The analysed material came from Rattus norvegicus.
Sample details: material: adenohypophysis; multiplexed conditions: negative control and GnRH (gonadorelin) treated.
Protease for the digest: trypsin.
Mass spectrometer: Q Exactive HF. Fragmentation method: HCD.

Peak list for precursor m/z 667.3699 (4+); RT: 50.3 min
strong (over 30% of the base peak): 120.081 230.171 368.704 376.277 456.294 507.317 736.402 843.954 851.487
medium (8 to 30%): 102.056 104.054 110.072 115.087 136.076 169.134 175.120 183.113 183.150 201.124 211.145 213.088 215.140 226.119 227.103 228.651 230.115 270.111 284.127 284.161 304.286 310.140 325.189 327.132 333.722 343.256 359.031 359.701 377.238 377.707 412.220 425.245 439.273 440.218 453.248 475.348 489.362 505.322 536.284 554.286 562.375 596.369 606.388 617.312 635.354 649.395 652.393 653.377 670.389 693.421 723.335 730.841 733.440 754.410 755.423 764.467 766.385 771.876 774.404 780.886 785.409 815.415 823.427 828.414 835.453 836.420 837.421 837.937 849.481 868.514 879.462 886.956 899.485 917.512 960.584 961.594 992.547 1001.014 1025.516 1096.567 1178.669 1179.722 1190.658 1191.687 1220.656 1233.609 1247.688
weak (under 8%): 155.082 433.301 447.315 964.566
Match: (+229.16)-FQEYIDAHPETIVLDPLPAIR
ID confidence: very strong, 98%
Mods: a TMT 6/10/11-plex tag on the N-terminus
Formula: C121[13C]4H193N28[15N]O35
Precursor error: +7.0 ppm
Explained intensity: 28%
Backbone bonds with an ion: 10 of 20
Ion assignments: 456.294: y4 | 120.081: F immonium | 230.171: cleaved tag | 771.876: b11-H2O(2+) | 837.421: b12(2+) | 828.414: b12-H2O(2+) | 136.076: Y immonium | 886.956: b13(2+) | 780.886: b11(2+) | 1233.609: b8 | 110.072: H immonium | 175.120: y1 | 1096.567: b7 | 1001.014: b15(2+) | 333.722: y6(2+) | 228.651: y4(2+) | 439.273: y4-NH3 | 1025.516: b6 | 377.238: b1 | 102.056: E immonium | 617.312: b8(2+) | 649.395: y6-NH3